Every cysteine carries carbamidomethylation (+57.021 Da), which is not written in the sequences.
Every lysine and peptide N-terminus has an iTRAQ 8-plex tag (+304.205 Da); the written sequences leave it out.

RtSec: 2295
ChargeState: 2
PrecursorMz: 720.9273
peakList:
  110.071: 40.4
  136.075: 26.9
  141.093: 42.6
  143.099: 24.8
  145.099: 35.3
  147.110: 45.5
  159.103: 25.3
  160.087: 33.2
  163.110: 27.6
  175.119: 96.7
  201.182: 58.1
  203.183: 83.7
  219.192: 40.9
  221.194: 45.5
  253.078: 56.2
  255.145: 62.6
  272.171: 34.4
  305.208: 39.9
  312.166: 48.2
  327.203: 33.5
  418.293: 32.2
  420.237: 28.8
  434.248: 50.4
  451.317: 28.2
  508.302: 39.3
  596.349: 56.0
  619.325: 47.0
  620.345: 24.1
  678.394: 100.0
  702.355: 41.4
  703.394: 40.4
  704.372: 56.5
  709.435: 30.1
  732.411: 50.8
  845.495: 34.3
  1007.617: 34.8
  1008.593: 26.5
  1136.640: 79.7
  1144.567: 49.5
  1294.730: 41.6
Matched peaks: y1 at 175.119 | y2 at 272.171 | y5 at 596.349 | y6 at 709.435 | y9 at 1007.617 | b1 at 434.248 | b3 at 619.325 | b4 at 732.411 | b5 at 845.495 | y2-NH3 at 255.145
Peptide matches:
* ENAIIPLNPR, 99%
Modified residues: only the fixed ones | Calculated mass: 1439.8403 Da | Precursor mass error: -0.2 ppm | Backbone bonds with an ion: 6 of 9 | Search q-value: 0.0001 | Specificity: one end was not made by the enzyme

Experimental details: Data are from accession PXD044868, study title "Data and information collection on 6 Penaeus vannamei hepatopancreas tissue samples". The sample was taken from Penaeus vannamei. The sample: material: hepatopancreas; treatment: white spot syndrome virus infection; time: 12 h post infection. Digest: trypsin. Analysis was carried out on Q Exactive HF.